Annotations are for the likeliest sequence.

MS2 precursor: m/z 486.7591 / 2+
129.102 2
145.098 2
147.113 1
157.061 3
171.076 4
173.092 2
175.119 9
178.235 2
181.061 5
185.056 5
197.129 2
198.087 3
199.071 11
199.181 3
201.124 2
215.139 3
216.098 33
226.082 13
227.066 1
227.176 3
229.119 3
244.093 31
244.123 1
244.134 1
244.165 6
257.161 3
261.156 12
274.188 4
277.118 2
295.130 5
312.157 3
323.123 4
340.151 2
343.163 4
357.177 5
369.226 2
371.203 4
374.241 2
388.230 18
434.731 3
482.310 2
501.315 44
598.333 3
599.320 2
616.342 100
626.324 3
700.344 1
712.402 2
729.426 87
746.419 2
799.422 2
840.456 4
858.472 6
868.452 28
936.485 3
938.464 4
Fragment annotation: {"175.119": "y1 +R", "274.188": "y2 +V", "388.230": "y3 +N", "501.315": "y4 +I", "616.342": "y5 +D", "729.426": "y6 +I", "858.472": "y7 +E", "244.093": "b2 +NE", "357.177": "b3 +I", "257.161": "y2-NH3", "371.203": "y3-NH3", "598.333": "y5-H2O", "599.320": "y5-NH3", "712.402": "y6-NH3", "840.456": "y7-H2O", "226.082": "b2-H2O", "227.066": "b2-NH3", "340.151": "b3-NH3", "216.098": "a2", "201.124": "int(ID-CO)", "229.119": "int(ID)", "343.163": "int(DIN)"}
Candidate peptides:
1. NEIDINVR [firm, 99%]
Modified residues: none; Molecular formula: C40H69N13O15; Theoretical neutral mass: 971.5036 Da; Backbone bonds with an ion: 7 of 7; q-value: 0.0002; Stretches of unproven order: none

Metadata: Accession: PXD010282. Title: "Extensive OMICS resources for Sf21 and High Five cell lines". The study's record names Spodoptera frugiperda and Trichoplusia ni. Digestion protease: trypsin. Fragments with a clear isotope pattern were recalculated as singly charged ions.